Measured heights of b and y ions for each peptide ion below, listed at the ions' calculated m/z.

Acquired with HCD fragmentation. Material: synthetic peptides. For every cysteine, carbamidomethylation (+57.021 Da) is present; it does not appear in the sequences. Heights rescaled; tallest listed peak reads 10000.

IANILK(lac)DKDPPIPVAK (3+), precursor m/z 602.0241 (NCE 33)
```
147.113 | 1224 <y1>
159.113 | 115 <y3²⁺>
185.128 | 3208 <b2>
218.150 | 2566 <y2>
299.171 | 3599 <b3>
317.218 | 170 <y3>
361.234 | 1395 <y7²⁺>
412.255 | 971 <b4>
414.271 | 7607 <y4>
527.355 | 318 <y5>
540.308 | 133 <y10²⁺>
542.306 | 168 <b9²⁺>
624.408 | 1350 <y6>
640.366 | 1536 <y11²⁺>
696.909 | 2534 <y12²⁺>
721.461 | 10000 <y7>
753.451 | 894 <y13²⁺>
810.472 | 2534 <y14²⁺>
836.488 | 618 <y8>
845.991 | 2603 <y15²⁺>
964.583 | 657 <y9>
1079.609 | 1470 <y10>
1083.604 | 747 <b9>
1277.710 | 1138 <b11>
1279.726 | 1190 <y11>
1392.810 | 562 <y12>
```

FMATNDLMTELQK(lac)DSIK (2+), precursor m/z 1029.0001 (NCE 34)
```
147.113 | 2075 <y1>
260.197 | 625 <y2>
279.116 | 8354 <b2>
347.229 | 2086 <y3>
350.153 | 2668 <b3>
451.201 | 1029 <b4>
462.256 | 3364 <y4>
662.372 | 5161 <y5>
790.430 | 2510 <y6>
903.515 | 4065 <y7>
1032.557 | 2883 <y8>
1133.605 | 10000 <y9>
1264.645 | 7632 <y10>
1377.729 | 2418 <y11>
1492.756 | 2135 <y12>
1606.799 | 1769 <y13>
```

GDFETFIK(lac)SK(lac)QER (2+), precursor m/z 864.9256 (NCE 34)
```
173.056 | 1204 <b2>
175.119 | 7383 <y1>
304.162 | 1178 <y2>
320.124 | 1780 <b3>
432.220 | 1841 <y3>
449.167 | 836 <b4>
632.336 | 1854 <y4>
719.368 | 9736 <y5>
810.367 | 2664 <b7>
919.484 | 10000 <y6>
1032.568 | 9019 <y7>
1179.637 | 5796 <y8>
1280.684 | 4631 <y9>
1554.732 | 1880 <b12>
```

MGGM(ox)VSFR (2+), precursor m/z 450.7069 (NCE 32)
```
175.119 | 7622 <y1>
189.069 | 2664 <b2>
246.091 | 2761 <b3>
322.187 | 2124 <y2>
328.165 | 1010 <y5²⁺>
385.187 | 605 <y7²⁺>
393.126 | 872 <b4>
409.219 | 5234 <y3>
492.194 | 135 <b5>
508.288 | 4043 <y4>
655.323 | 865 <y5>
712.345 | 1948 <y6>
769.366 | 10000 <y7>
```

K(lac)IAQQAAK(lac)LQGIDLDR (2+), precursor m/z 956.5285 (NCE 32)
```
175.119 | 4648 <y1>
290.146 | 1418 <y2>
314.207 | 8970 <b2>
385.245 | 7207 <b3>
403.230 | 4705 <y3>
492.280 | 177 <b8²⁺>
513.303 | 2700 <b4>
518.257 | 3542 <y4>
565.314 | 84 <y9²⁺>
631.341 | 845 <y5>
636.351 | 25 <y11²⁺>
641.362 | 1744 <b5>
688.362 | 7505 <y6>
700.381 | 161 <y12²⁺>
712.399 | 2189 <b6>
755.417 | 1243 <b13²⁺>
783.436 | 1428 <b7>
799.928 | 59 <y14²⁺>
816.421 | 4602 <y7>
856.471 | 238 <y15²⁺>
869.473 | 117 <b15²⁺>
929.505 | 7891 <y8>
983.552 | 1062 <b8>
1096.636 | 827 <b9>
1129.621 | 5679 <y9>
1200.658 | 7681 <y10>
1224.695 | 373 <b10>
1271.695 | 10000 <y11>
1281.716 | 181 <b11>
1394.800 | 77 <b12>
1399.754 | 4956 <y12>
1509.827 | 312 <b13>
1527.812 | 2350 <y13>
1598.850 | 6201 <y14>
1711.934 | 533 <y15>
```

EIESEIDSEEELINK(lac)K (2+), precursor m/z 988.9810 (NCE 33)
```
147.113 | 2015 <y1>
243.134 | 5752 <b2>
347.229 | 6382 <y2>
372.177 | 2920 <b3>
459.209 | 1294 <b4>
461.272 | 10000 <y3>
574.356 | 5444 <y4>
588.251 | 2166 <b5>
687.440 | 2445 <y5>
701.335 | 808 <b6>
816.362 | 1929 <b7>
816.483 | 1866 <y6>
945.525 | 1895 <y7>
1074.568 | 1299 <y8>
1161.600 | 2778 <y9>
1276.627 | 5825 <y10>
1389.711 | 2542 <y11>
1518.753 | 1019 <y12>
1605.785 | 1320 <y13>
```

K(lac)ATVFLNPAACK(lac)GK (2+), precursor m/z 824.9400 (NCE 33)
```
147.113 | 1604 <y1>
204.134 | 1635 <y2>
272.160 | 8657 <b2>
373.208 | 10000 <b3>
404.250 | 3486 <y3>
472.277 | 1266 <b4>
```

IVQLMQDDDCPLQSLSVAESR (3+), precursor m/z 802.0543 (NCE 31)
```
175.119 | 2578 <y1>
213.160 | 3621 <b2>
262.151 | 7466 <y2>
341.218 | 7280 <b3>
381.211 | 323 <y7²⁺>
391.194 | 1412 <y3>
454.302 | 3037 <b4>
462.231 | 4712 <y4>
488.757 | 169 <y9²⁺>
545.299 | 65 <y10²⁺>
561.299 | 3865 <y5>
585.343 | 2039 <b5>
593.825 | 1230 <y11²⁺>
648.331 | 10000 <y6>
673.840 | 605 <y12²⁺>
713.401 | 874 <b6>
761.415 | 3523 <y7>
828.428 | 443 <b7>
848.447 | 9297 <y8>
943.455 | 411 <b8>
976.506 | 7905 <y9>
1032.472 | 178 <y18²⁺>
1058.482 | 1841 <b9>
1089.590 | 728 <y10>
1186.643 | 1821 <y11>
1218.513 | 2627 <b10>
1428.650 | 411 <b12>
1461.700 | 131 <y13>
```

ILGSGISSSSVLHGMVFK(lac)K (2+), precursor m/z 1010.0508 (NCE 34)
```
147.113 | 5000 <y1>
227.175 | 3542 <b2>
284.197 | 1505 <b3>
347.229 | 5283 <y2>
371.229 | 1620 <b4>
428.250 | 3384 <b5>
494.297 | 4080 <y3>
696.371 | 1328 <y12²⁺>
781.428 | 3372 <y6>
918.487 | 7319 <y7>
1031.571 | 4419 <y8>
1217.671 | 2367 <y10>
1304.703 | 2581 <y11>
1391.735 | 5229 <y12>
1478.767 | 10000 <y13>
```